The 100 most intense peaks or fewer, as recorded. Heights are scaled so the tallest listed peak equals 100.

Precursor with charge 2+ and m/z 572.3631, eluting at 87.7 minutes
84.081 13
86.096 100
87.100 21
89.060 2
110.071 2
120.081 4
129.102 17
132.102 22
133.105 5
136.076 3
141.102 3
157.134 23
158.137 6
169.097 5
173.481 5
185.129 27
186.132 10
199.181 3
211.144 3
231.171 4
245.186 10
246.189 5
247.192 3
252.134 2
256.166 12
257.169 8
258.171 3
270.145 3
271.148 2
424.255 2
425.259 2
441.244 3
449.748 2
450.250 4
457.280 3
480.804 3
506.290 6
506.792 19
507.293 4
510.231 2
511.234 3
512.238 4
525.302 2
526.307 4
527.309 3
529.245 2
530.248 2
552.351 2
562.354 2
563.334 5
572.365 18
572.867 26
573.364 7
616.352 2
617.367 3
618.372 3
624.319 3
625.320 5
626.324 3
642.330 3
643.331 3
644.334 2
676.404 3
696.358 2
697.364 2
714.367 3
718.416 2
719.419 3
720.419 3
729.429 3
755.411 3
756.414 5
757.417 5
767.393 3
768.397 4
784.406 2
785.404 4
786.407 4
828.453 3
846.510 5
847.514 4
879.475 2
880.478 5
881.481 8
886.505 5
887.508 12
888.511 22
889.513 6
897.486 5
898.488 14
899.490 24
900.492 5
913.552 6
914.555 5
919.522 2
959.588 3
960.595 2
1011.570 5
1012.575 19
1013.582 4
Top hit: ALIGIKGLM(ox)VL - confident, 99%
PTMs: oxidation on M9 | Molecular formula: C53H98N12O13S | Calculated monoisotopic mass: 1142.7097 Da | Cleavages seen: 5 of 10 | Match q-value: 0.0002 | Protein's organism: Homo sapiens | Measured neutral mass: 1142.712 Da
Peak assignments: 132.102: y1, 231.171: y2, 676.404: y6, 846.510: y8, 959.588: y9, 185.129: b2, 913.552: b9, 457.280: b9++, 157.134: a2, 572.365: prec++, 84.081: immonium K-NH3, 86.096: immonium L/I, 87.100: immonium L/I isotope, 133.105: y1 isotope, 158.137: a2 isotope, 847.514: y8 isotope, 914.555: b9 isotope, 960.595: y9 isotope

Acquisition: This one is from Homo sapiens. Conditions of this sample: run type: fraction series; strain: SK-N-MC expressing HLA-A*02:01; material: cells; health: Ewing sarcoma; treatment: interferon gamma; dose: 100 IU/mL; time: 24 h; extract: HLA class I peptides (bb7.2 immunoprecipitation); fraction: 5. The peptides went into the measurement without being digested by a protease. Instrument used: Orbitrap Fusion. Fragmentation used: HCD.